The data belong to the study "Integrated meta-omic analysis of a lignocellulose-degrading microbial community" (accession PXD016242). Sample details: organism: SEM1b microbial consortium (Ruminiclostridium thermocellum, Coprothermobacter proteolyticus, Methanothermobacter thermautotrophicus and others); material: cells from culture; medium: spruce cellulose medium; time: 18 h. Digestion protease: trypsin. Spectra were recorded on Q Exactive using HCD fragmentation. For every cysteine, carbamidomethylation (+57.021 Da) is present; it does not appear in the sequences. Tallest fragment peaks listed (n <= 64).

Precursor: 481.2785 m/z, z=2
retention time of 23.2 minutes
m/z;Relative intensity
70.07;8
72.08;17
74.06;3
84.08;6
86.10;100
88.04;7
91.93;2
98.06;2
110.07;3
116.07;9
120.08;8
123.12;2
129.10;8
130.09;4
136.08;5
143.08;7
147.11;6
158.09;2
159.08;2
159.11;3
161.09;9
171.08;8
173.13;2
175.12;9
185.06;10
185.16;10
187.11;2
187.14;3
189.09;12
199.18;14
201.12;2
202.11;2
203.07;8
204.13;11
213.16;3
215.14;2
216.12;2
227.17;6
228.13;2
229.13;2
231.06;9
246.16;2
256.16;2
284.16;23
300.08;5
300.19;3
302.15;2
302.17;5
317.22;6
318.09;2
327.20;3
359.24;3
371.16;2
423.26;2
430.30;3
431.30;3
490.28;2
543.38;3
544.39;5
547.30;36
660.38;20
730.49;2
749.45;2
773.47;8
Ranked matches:
- STLIGMIAR, probability 85%
- STLLGMIAR, probability 15%
Elemental formula: C41H76N12O12S | Calculated mass: 960.5426 Da | Precursor error: -0.2 ppm | Cleavages seen: 7 of 8 | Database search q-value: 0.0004 | Order not shown by the fragments: S1-T2
Peaks accounted for for the leading candidate: 86.10 = imm(L/I), 547.30 = y5, 284.16 = b3-H2O, 660.38 = y6, 199.18 = int(LI-CO), 189.09 = b2, 161.09 = a2, 175.12 = y1, 171.08 = b2-H2O, 773.47 = y7, 227.17 = int(LI), 302.17 = b3, 74.06 = imm(T), 359.24 = y3, 187.14 = int(TL-CO), 302.15 = int(IGM), 215.14 = int(TL), 490.28 = y4, 229.13 = y2-NH3, 246.16 = y2, 158.09 = y1-NH3